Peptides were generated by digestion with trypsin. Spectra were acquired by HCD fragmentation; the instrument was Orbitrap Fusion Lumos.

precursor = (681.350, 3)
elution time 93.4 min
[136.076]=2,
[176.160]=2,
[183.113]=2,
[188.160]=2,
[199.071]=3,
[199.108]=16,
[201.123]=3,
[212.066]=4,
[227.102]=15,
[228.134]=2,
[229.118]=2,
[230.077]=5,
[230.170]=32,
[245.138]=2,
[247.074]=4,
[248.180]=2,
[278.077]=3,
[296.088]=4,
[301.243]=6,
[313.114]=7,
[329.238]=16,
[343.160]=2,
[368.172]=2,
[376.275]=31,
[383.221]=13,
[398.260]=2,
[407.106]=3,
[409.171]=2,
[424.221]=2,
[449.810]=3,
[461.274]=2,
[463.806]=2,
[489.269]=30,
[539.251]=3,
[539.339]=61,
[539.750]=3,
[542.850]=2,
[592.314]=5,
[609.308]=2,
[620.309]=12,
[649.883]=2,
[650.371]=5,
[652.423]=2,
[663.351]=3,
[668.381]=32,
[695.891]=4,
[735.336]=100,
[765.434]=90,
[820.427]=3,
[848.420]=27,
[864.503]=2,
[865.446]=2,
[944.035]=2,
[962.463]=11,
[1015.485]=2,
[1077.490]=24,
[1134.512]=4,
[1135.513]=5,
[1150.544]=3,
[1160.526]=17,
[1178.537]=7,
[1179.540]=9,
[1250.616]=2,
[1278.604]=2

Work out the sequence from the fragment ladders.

Precursor neutral mass is 2041.028 Da (m/z 681.350, charge state 3+).

The y ions, taken from the C-terminus, build up from water plus a proton (19.018):
y1 376.275: +357.257 = K(+229.16)
y2 539.339: +163.064 = Y
y3 668.381: +129.042 = E
y4 765.434: +97.053 = P
y5 864.503: +99.069 = V
The gap from the last y ion to the whole peptide (MH+) is 1177.53, which corresponds to residues left unassigned

Start at 1.007 (a proton) and follow the b series from the N-terminus:
b1 329.238: +328.231 = V with the terminal +229.16
b2 489.269: +160.031 = C(+57.02)
b3 620.309: +131.040 = M
b4 735.336: +115.027 = D
b5 848.420: +113.084 = L/I
b6 962.463: +114.043 = N
b7 1077.490: +115.027 = D
b8 1178.537: +101.047 = T

[TMT6plex]-VC[Carbamidomethyl]MDLNDTVPEYK[TMT6plex] matches; calculated mass 2041.027 Da. The ladders do not distinguish L from I.

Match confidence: 0.99
Ions assigned:
  136.08 imm. Y
  183.11 internal TV-H2O
  199.11 internal PE-CO
  201.12 internal TV
  227.10 internal PE
  228.13 internal LN
  229.12 internal DL
  230.08 internal ND
  230.17 intact tag
  247.07 internal MD
  301.24 a1
  329.24 b1
  343.16 internal DLN
  376.28 y1
  383.22 y4^2
  407.11 internal C[Carbamidomethyl]MD
  461.27 a2
  489.27 b2
  539.34 y2
  592.31 a3
  620.31 b3
  650.37 y3-H2O
  668.38 y3
  735.34 b4
  765.43 y4
  820.43 a5
  848.42 b5
  864.50 y5
  962.46 b6
  1077.49 b7
  1150.54 a8
  1160.53 b8-H2O
  1178.54 b8
  1179.54 b8 iso1